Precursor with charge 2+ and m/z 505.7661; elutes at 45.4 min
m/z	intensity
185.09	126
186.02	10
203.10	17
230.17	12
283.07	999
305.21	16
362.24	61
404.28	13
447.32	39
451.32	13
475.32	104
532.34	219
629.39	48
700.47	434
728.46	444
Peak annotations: 186.02 = y1 +S[+79.9663]; 283.07 = y2 +P; 362.24 = b1 +[+304.2071]-G; 475.32 = b2 +L; 532.34 = b3 +G; 629.39 = b4 +P; 728.46 = b5 +V; 185.09 = y2-H3PO4; 447.32 = a2; 700.47 = a5; 305.21 = whole tag
Potential peptides:
* [+304.2071]-GLGPVPS[+79.9663]: confident
PTMs: a TMTpro tag on the N-terminus and phosphorylation on S7
Chemical formula: C36[13C]7H73N8[15N]2O15P
Mass error: +0.6 ppm
Matched intensity: 98%
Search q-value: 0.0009
From protein: Protein scribble homolog (SCRIB, Q14160)
Location: 1649-1655
Protein's organism: Homo sapiens
Neutral mass: 1009.518 Da
Order not fixed by the main ion series: none

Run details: The sample was obtained from Homo sapiens. The sample: run type: fraction series; extract: Fe-NTA phosphopeptide enrichment; fraction: 16. Digestion was done with trypsin. Tandem mass spectra were obtained on Orbitrap Ascend by means of HCD fragmentation.